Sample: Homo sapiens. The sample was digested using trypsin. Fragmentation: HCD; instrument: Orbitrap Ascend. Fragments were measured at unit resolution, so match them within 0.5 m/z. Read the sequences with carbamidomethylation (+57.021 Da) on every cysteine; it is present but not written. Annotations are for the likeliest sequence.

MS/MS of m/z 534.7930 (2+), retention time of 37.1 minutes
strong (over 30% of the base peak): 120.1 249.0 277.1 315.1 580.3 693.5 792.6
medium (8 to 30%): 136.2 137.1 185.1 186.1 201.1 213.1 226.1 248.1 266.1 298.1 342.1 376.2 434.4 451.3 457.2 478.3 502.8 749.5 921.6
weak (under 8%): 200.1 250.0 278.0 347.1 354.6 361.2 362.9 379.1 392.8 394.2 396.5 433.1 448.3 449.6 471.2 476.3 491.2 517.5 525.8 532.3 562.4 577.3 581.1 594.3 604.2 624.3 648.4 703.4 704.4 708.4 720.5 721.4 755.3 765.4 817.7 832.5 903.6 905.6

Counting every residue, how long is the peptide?
The peptide has 9 residues.

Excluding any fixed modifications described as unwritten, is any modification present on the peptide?
Yes, list a heavy SILAC label on K6.

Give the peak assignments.
200.1 y2-H2O, 201.1 y2-NH3, 226.1 y4^2+, 249.0 a2, 277.1 b2, 298.1 y3-NH3, 315.1 y3, 376.2 b3, 434.4 y4-NH3, 451.3 y4, 471.2 b4-H2O, 562.4 y5-H2O, 580.3 y5, 693.5 y6, 792.6 y7, 903.6 y8-H2O, 921.6 y8

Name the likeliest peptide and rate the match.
{"FEVIEK(+8)PQA": "very strong, 99%"}

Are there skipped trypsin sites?
No site was missed.

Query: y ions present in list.
y3, y4, y5, y6, y7 and y8.